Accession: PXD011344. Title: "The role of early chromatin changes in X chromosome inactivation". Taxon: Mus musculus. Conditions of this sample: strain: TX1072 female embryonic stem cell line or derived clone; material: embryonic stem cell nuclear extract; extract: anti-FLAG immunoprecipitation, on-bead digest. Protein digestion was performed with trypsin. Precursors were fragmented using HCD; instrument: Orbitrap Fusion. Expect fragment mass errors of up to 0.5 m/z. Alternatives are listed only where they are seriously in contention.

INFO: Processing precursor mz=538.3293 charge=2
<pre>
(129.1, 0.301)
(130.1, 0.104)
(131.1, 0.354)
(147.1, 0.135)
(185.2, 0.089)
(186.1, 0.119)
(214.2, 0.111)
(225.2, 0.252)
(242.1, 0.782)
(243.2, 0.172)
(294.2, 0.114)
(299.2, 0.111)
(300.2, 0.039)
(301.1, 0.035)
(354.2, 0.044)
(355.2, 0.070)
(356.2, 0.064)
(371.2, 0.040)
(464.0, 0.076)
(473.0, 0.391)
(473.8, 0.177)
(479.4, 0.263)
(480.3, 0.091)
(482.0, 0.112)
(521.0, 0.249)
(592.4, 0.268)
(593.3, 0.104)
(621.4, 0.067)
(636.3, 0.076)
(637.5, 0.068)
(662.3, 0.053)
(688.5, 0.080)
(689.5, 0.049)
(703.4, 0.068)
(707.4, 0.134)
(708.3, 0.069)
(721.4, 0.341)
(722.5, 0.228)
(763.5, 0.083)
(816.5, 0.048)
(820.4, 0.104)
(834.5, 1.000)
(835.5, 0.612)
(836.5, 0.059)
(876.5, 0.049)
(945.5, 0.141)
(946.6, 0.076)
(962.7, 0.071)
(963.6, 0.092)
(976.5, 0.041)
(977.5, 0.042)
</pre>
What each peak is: y1 +K 147.1, y2 +F 294.2, y4 +GK 479.4, y5 +L 592.4, y6 +E 721.4, y7 +I 834.5, y8 +Q 962.7, y8++ 482.0, b2 +LQ 242.1, b3 +I 355.2, y1-H2O 129.1, y6-H2O 703.4, y7-H2O 816.5, y8-NH3 945.5, b2-NH3 225.2, b6-H2O 636.3, a2 214.2, y4 iso1 480.3, y5 iso1 593.3, y7 iso1 835.5, y8-NH3 iso1 946.6
Candidate: LQIELGKFK (prob. 99%)
Modified residues: none; Calculated mass: 1074.6437 Da; Precursor mass error: +0.3 ppm; Matched intensity: 61%; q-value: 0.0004; From protein: Lamin-B1 (Lmnb1, P14733); Residues: 104-112; Species: Mus musculus; Observed mass: 1074.644 Da